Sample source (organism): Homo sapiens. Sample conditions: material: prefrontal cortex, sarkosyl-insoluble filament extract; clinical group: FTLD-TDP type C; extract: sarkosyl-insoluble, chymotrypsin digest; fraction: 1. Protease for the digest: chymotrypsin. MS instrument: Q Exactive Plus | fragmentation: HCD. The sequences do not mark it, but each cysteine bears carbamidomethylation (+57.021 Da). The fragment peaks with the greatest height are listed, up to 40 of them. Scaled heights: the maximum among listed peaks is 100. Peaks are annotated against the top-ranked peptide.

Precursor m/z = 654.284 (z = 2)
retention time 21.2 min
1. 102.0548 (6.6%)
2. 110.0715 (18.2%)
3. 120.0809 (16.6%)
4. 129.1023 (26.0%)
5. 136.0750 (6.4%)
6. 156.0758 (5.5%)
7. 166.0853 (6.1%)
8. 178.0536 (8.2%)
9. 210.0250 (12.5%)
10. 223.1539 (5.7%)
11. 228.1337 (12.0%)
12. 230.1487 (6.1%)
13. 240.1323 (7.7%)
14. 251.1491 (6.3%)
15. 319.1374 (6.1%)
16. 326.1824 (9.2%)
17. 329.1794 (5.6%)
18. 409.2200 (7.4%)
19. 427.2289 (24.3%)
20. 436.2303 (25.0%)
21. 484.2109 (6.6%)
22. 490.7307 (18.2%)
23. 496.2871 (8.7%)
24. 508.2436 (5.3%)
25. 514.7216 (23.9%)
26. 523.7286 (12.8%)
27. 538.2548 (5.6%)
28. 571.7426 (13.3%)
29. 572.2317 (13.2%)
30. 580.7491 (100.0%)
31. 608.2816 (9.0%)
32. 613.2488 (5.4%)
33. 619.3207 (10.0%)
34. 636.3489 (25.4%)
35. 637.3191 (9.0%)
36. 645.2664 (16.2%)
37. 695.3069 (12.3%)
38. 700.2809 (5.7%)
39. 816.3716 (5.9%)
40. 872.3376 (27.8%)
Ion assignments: b8 at 872.34 | y3 at 436.23 | b9++ at 514.72 | y8++ at 490.73 | imm F at 120.08 | precursor-H2O++ at 645.27 | b10++ at 571.74 | y6 at 695.31 | y5 at 608.28 | imm E at 102.05 | b4 at 484.21 | y1 at 166.09 | b6 at 700.28 | b5 at 613.25
Sequence: (pyro)-QSERESGDRNF
Confidence: 0.99
Modifications: cyclisation to pyroglutamate on the N-terminus | Molecular formula: C52H78N18O22 | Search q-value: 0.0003 | Species: Homo sapiens | Stretches of unproven order: Q1-E3, G7-D8